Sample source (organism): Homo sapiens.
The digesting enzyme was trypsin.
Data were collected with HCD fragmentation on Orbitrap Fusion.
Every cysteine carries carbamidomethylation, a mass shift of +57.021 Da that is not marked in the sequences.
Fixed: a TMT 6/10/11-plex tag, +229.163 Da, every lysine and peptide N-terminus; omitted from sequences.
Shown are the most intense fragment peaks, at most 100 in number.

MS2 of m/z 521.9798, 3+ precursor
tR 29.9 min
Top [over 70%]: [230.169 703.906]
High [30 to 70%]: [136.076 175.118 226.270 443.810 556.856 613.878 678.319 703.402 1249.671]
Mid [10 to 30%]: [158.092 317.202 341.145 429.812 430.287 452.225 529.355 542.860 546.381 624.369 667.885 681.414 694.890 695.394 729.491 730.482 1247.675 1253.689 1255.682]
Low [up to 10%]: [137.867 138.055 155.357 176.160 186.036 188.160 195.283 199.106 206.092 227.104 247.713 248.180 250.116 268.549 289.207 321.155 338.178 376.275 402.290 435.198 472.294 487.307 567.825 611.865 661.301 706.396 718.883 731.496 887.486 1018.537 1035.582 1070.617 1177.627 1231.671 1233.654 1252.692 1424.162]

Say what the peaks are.
y(1) 175.12 | y(2) 338.18 | y(3) 452.23 | y(5) 678.32 | y(6) 1035.58 | y(7)^2 567.83 | y(8)^2 624.37 | b(1) 317.20 | b(2) 430.29 | b(3) 529.36 | b(4)^2 443.81 | b(6)^2 556.86 | b(7)^2 613.88 | y(1)-17 158.09 | y(2)-17 321.16 | y(3)-17 435.20 | y(5)-17 661.30 | a(1) 289.21 | a(2) 402.29 | int PEN 341.15 | immonium Y 136.08 | intact tag 230.17

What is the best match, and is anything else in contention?
#1 SLVKPENYR (99%)

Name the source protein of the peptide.
von Hippel-Lindau disease tumor suppressor (VHL, P40337), residues 168 to 176.

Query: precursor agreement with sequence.
Using the theoretical m/z of 521.9802, one obtains an error of -0.7 ppm.